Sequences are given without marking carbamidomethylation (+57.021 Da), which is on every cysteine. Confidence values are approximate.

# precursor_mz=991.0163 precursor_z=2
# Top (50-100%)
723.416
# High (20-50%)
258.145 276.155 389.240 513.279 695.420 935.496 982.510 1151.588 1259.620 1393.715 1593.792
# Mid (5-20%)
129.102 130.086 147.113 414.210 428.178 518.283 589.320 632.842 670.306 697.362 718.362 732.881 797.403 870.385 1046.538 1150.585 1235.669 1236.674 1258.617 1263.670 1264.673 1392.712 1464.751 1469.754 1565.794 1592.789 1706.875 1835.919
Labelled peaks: 147.113 (y1 +K), 276.155 (y2 +E), 389.240 (y3 +I), 518.283 (y4 +E), 589.320 (y5 +A), 718.362 (y6 +E), 1046.538 (y9 +SQI), 1258.617 (y11 +PD), 414.210 (b3 +RQE), 513.279 (b4 +V), 723.416 (b6 +PI), 935.496 (b8 +PD), 1150.585 (b10 +SQ), 1263.670 (b11 +I), 1392.712 (b12 +E), 1592.789 (b14 +AE), 129.102 (y1-H2O), 130.086 (y1-NH3), 258.145 (y2-H2O), 695.420 (a6), 1235.669 (a11), 982.510 (precursor-NH3^2), 428.178 (internal-PDSQ), 670.306 (internal-PDSQIE), 1151.588 (b10 iso1)
Possible identities:
* RQEVPIPDSQIEAEIEK - 0.99
Formula: C85H141N23O31 | Calculated mass: 1980.0164 Da | Bonds covered: 11 of 16 | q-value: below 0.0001

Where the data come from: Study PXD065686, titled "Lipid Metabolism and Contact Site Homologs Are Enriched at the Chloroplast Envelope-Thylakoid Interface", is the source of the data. The sample under study is from Lathyrus oleraceus. Proteins were subjected to digestion with trypsin. The spectra were recorded on Orbitrap Eclipse.